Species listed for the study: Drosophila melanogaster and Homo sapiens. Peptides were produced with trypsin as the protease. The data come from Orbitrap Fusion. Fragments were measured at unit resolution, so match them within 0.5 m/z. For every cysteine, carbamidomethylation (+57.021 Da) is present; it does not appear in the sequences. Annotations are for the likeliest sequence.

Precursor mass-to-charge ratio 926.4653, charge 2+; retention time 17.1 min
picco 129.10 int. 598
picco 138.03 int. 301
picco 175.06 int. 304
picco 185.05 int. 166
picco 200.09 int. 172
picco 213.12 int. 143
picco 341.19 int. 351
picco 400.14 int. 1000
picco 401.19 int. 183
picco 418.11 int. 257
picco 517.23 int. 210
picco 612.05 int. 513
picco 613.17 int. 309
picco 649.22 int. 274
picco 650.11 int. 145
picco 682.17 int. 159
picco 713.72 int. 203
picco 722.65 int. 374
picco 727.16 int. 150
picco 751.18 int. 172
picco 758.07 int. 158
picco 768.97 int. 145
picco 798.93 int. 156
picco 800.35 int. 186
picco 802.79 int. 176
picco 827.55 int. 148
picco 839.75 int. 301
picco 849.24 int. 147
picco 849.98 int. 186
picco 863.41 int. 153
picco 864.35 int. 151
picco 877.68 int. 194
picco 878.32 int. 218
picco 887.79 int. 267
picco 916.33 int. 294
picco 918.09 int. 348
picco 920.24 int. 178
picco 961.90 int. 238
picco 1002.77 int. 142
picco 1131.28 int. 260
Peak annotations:
* 175.06 = y1
* 200.09 = a2
* 400.14 = y3 or b4
* 612.05 = y5
* 727.16 = y6
* 839.75 = b15++
Top hit: KVTANTAIYYDPDPQR 90%
Modifications: none | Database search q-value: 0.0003 | Residues the ladder does not order: K1-Y10, P12-Q15